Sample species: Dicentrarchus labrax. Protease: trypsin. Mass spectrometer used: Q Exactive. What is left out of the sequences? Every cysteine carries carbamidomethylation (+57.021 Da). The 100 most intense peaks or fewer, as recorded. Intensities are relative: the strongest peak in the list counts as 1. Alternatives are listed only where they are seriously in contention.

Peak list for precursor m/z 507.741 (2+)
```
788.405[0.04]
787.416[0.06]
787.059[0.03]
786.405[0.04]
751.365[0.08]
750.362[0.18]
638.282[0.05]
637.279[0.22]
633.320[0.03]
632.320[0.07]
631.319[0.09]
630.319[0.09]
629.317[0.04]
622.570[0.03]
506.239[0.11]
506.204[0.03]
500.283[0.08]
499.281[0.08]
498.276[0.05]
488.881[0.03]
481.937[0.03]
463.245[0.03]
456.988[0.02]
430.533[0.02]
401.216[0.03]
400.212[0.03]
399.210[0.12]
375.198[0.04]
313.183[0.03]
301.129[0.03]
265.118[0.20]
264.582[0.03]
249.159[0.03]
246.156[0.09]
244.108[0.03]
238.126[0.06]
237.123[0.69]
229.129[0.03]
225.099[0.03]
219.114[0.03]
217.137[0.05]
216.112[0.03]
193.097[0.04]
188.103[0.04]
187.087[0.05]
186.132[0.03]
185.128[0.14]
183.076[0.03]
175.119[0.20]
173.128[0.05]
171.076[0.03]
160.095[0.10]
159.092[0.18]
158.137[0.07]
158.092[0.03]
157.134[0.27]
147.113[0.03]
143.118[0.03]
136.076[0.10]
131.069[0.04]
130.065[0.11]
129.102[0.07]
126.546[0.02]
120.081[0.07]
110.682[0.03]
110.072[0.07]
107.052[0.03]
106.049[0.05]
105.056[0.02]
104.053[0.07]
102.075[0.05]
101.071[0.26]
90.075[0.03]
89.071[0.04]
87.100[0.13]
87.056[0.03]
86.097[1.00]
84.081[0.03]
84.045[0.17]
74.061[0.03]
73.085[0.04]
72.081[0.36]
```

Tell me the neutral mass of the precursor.
Neutral mass = 2 × (m/z − 1.00728) = 1013.467 Da.

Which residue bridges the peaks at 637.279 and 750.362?
Delta = 113.083; match: leucine or isoleucine (L/I) (residue mass 113.084).

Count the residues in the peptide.
Residues: 8.

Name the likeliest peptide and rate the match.
1) TYIMMEAR (confidence 0.99)

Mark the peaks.
175.119 y1 +R, 246.156 y2 +A, 375.198 y3 +E, 637.279 y5 +MM, 750.362 y6 +I, 265.118 b2 +TY, 158.092 y1-NH3, 229.129 y2-NH3, 74.061 a1, 237.123 a2, 84.045 E-H2O immonium, 86.097 L/I immonium, 104.053 M immonium, 136.076 Y immonium, 87.100 L/I immonium M+1, 238.126 a2 M+1, 638.282 y5 M+1, 751.365 y6 M+1

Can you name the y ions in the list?
y1, y2, y3, y5 and y6.

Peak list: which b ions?
b2.